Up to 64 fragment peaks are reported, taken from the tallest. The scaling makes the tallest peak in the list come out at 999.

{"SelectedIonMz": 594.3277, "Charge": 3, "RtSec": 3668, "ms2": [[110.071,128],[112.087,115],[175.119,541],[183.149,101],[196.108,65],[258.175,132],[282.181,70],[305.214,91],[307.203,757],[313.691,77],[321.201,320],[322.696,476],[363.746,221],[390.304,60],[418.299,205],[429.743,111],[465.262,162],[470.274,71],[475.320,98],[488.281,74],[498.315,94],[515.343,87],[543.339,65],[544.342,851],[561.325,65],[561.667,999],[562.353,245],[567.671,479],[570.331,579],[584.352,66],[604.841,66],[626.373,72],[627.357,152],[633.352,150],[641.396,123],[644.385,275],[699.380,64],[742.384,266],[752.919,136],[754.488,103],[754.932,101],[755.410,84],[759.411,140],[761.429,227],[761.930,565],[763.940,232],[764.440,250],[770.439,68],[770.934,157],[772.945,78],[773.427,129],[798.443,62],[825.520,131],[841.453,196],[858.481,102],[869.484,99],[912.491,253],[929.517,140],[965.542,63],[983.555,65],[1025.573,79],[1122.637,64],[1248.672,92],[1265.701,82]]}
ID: [+304.2071]-LGS[+79.9663]PLAVDEALRR (0.99)
Precursor mass error: +2.5 ppm
Intensity explained: 58%
Protein match: [F-actin]-monooxygenase MICAL3 (MICAL3, Q7RTP6)
Location: 1308-1320
Protein's organism: Homo sapiens
Fragment matches: 112.087 [Imm-R-NH3], 175.119 [y1], 258.175 [y4(2+)], 282.181 [PLA internal], 305.214 [intact tag], 313.691 [y5-H2O(2+)], 322.696 [y5(2+)], 390.304 [a1], 418.299 [b1], 429.743 [y7(2+)], 465.262 [y8(2+)], 470.274 [EALR internal], 475.320 [b2], 498.315 [y4-NH3], 515.343 [y4], 544.342 [b3-H3PO4], 561.325 [y10-H2O(2+)], 561.667 [parent-H3PO4(3+)], 570.331 [y10(2+)], 604.841 [y11-H3PO4(2+)], 626.373 [y5-H2O], 627.357 [y5-NH3], 633.352 [y12-H3PO4(2+)], 641.396 [b4-H3PO4], 644.385 [y5], 742.384 [y6-NH3], 759.411 [y6], 825.520 [b6-H3PO4], 841.453 [y7-NH3], 858.481 [y7], 912.491 [y8-NH3], 929.517 [y8], 1025.573 [y9-NH3], 1122.637 [y10-NH3], 1265.701 [y12-H3PO4]

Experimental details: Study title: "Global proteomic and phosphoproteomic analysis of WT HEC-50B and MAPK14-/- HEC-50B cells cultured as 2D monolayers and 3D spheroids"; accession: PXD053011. Sample: Homo sapiens. Sample details: strain: HEC-50B; material: cells; time: 12 days culture; extract: phosphopeptides (Fe-NTA enrichment); mixed conditions: wild type and MAPK14 knockout, 2D monolayer and 3D spheroid; fraction: 3. Proteolysis: trypsin. Which instrument and fragmentation? Orbitrap Exploris 480 and HCD.